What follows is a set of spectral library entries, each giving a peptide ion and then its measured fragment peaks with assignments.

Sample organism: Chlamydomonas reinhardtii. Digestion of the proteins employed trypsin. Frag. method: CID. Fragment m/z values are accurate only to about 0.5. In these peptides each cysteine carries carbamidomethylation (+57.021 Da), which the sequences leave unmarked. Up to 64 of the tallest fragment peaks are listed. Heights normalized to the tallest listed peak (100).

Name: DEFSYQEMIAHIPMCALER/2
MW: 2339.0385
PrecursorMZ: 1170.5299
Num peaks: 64
859.50 5 y7-NH3
876.47 100 y7
877.45 32 y7 13C
878.45 7
899.43 4 b7
931.69 3
956.58 3
974.89 4
975.50 3
989.58 22 y8
990.53 9 y8 13C
1012.48 3 b8-H2O
1030.49 4 b8
1048.76 8
1049.52 3
1064.52 3
1106.77 4
1112.98 11 y18²⁺
1113.81 13
1118.31 8
1125.72 5
1126.62 28 y9
1127.56 15 y9 13C
1128.62 5
1143.59 7 b9
1144.59 2 b9 13C
1152.68 5
1153.56 5
1197.64 34 y10
1198.62 18 y10 13C
1199.72 4
1208.62 3
1209.41 4
1214.53 6 b10
1215.70 3 b10 13C
1237.42 3
1238.08 3
1287.03 4
1310.71 10 y11
1311.72 7 y11 13C
1323.70 5
1324.66 5
1334.65 3 b11-NH3
1351.62 24 b11
1352.59 17 b11 13C
1353.64 5
1365.81 8
1366.82 11
1367.77 9
1397.19 5
1397.87 10
1436.68 4 a12
1437.67 4
1441.75 9 y12
1442.75 6 y12 13C
1443.77 3
1447.71 4 b12-NH3
1464.71 52 b12
1465.68 33 b12 13C
1466.70 10
1507.33 3
1570.82 6 y13
1571.85 6 y13 13C
1698.81 3 y14
Match probability: 99%

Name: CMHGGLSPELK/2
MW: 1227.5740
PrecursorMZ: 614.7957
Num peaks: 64
256.08 12
260.25 16 y2
327.25 9
341.23 5
342.19 12
369.21 8
403.22 8
411.15 8 b3-H2O
412.21 7
429.12 17 b3
440.28 8
455.28 6
468.18 4 b4-H2O
469.37 100 y9²⁺
486.20 22 b4 or y4
487.25 7
500.21 7
501.31 4
525.31 5
534.97 5
543.27 8 b5
544.59 5
551.99 7
552.98 5
561.90 10
569.27 7
570.13 5
573.33 13 y5
575.32 5
579.16 8
587.24 7
593.09 6
596.32 25
597.34 63
598.35 11
603.20 4
604.41 17
605.59 54 precursor-H2O²⁺
606.35 76
656.17 13 b6
678.30 5
718.18 4
719.01 5
725.20 6 b7-H2O
726.28 4
743.35 31 y7
744.39 8 y7 13C
800.43 52 y8
801.43 19 y8 13C
814.53 8
816.61 20
817.42 4
868.36 5
873.43 8
927.52 6
937.50 26 y9
938.49 11 y9 13C
952.42 5
969.36 34 b9
970.23 13 b9 13C
1001.55 9
1002.55 4
1082.49 14 b10
1083.45 8 b10 13C
Match probability: 99%

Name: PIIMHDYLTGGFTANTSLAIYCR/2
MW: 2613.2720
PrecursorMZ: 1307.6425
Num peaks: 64
498.21 17 y3
611.39 14 y4
682.33 19 y5
707.35 14 b6
708.39 16
870.53 17 b7
871.55 16
983.54 38 y8 or b8
984.52 36
985.56 18
1066.52 14 b9-H2O
1080.71 16 y19²⁺
1081.70 25
1083.74 28
1084.57 19 b9
1086.65 15
1097.57 20 y9
1098.59 21
1099.65 15
1129.61 18
1142.75 17
1146.32 14 y20²⁺
1147.16 31
1168.62 16 y10
1169.64 20
1199.65 21
1203.88 17
1232.68 15
1269.70 36 y11
1270.67 47
1271.64 21
1286.87 14
1290.90 65
1291.78 24
1345.51 20
1346.67 18
1347.78 18
1417.74 17
1418.71 16
1455.77 14 y13-H2O
1473.79 24 y13
1474.78 26 y13 13C
1475.80 23
1507.08 14
1518.79 21
1519.89 19
1520.85 18
1530.76 36 y14
1531.82 72
1532.80 61
1533.80 20
1631.84 41 y15
1632.85 100
1633.80 75
1634.86 60
1635.76 21
1744.96 22 y16
1745.87 43
1746.88 32
1908.01 16 y17
1909.00 46
1909.98 50
1910.94 25
1935.10 14
Match probability: 99%

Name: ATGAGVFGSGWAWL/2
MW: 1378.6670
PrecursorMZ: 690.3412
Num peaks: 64
258.56 7
301.66 13
318.58 23 y2
319.61 3
389.61 11 y3
429.62 6
439.62 46
440.73 6
457.58 59 b6
458.72 6 b6 13C
501.53 6
532.20 7
559.62 4
575.56 11 y4
576.69 5 y4 13C
586.61 18 b7-H2O
587.76 3 b7-H2O 13C
604.60 23 b7
605.64 7 b7 13C
607.02 3
607.69 3
611.28 26
616.26 25
625.25 100
632.53 12 y5
633.60 6 y5 13C
641.15 4
643.54 5 b8-H2O
645.41 12
646.47 6
654.65 5
655.54 4
661.50 7 b8
662.53 5
668.68 3
671.51 5
672.57 32
673.54 12
719.51 6 y6
720.53 3
730.52 7 b9-H2O
748.51 14 b9
749.51 4 b9 13C
764.39 5
776.53 30 y7
777.53 9 y7 13C
787.47 4 b10-H2O
792.48 35
793.50 12
805.51 9 b10
905.58 5 y8-H2O
923.54 90 y8
924.50 43 y8 13C
973.58 7 b11-H2O
974.49 4 b11-H2O 13C
991.56 36 b11
992.56 18 b11 13C
1044.55 19 b12-H2O
1045.53 9 b12-H2O 13C
1062.55 96 b12
1063.46 52 b12 13C
1079.53 5 y10
1248.61 14 b13
1249.60 9 b13 13C
Match probability: 99%

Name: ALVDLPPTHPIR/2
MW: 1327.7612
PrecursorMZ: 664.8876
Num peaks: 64
300.29 6
360.24 6
385.32 9 y3
388.28 23
399.34 12 b4
409.42 15 y7²⁺
413.32 10
426.84 12
459.28 19
462.32 7
466.00 13 y8²⁺
477.30 7
479.28 7
484.36 8 a5
497.67 7
512.38 14 b5
518.30 7
522.48 23 y4
536.32 10
537.32 9
549.31 8
556.37 7
557.70 11
563.33 10
572.86 11 y10²⁺
579.42 11
581.39 7 a6
593.40 7
620.30 9
621.41 7
628.56 7
629.45 13 y11²⁺
630.37 6
633.56 6
638.66 9
641.97 10
646.39 30
647.30 46
648.39 12
649.76 6
655.50 40 precursor-H2O²⁺
656.37 10
720.40 10 y6
733.43 7
748.47 27
749.48 11
752.85 30
753.48 17
773.41 9
790.61 9
817.45 100 y7
818.47 35 y7 13C
849.49 10
852.41 88
853.38 32
923.45 15
924.43 8
930.54 10 y8
996.47 7
1012.50 7
1043.47 8
1045.62 10 y9
1086.49 9
1087.47 7
Match probability: 99%